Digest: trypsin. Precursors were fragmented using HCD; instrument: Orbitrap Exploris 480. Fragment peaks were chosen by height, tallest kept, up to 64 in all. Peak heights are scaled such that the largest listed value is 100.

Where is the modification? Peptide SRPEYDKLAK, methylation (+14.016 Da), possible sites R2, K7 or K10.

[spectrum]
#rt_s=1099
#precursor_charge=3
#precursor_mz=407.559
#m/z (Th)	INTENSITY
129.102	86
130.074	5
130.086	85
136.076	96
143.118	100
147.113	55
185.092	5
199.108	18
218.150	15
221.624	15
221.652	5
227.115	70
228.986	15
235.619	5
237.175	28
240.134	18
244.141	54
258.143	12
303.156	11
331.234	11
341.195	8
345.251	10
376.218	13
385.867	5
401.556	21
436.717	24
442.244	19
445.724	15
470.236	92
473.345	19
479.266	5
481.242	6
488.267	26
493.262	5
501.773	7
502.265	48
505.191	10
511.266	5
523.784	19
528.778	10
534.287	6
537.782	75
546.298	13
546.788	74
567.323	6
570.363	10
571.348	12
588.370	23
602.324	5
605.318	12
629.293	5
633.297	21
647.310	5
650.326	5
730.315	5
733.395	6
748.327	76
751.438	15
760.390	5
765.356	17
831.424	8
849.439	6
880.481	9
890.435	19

For y1+ at 147.113, b8++ at 502.265 and b9++ at 537.782, K7 gives a match and placement on K10 gives none. What is seen for b2+ at 244.141, b4+ at 470.236 and b6+ at 748.327 fits K7 and does not fit R2. The modification is assigned to K7: SRPEYDK[+14.0157]LAK.

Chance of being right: 0.90
Fragment matches: 129.102: y1-H2O+, 130.086: y1-NH3+, 136.076: imm. Y, 147.113: y1+, 218.150: y2+, 227.115: b2-NH3+, 235.619: b4++, 237.175: y4++, 244.141: b2+, 258.143: int(DK[+14.0157]), 331.234: y3+, 341.195: b3+, 376.218: y6++, 401.556: parent-H2O+++, 436.717: b7-H2O++, 442.244: a4+, 445.724: b7++, 470.236: b4+, 473.345: y4+, 493.262: b8-H2O++, 502.265: b8++, 505.191: int(PEYD), 528.778: b9-H2O++, 537.782: b9++, 567.323: y9++, 570.363: y5-H2O+, 571.348: y5-NH3+, 588.370: y5+, 633.297: b5+, 730.315: b6-H2O+, 748.327: b6+, 751.438: y6+, 760.390: int(PEYDK[+14.0157]L), 880.481: y7+, 890.435: b7+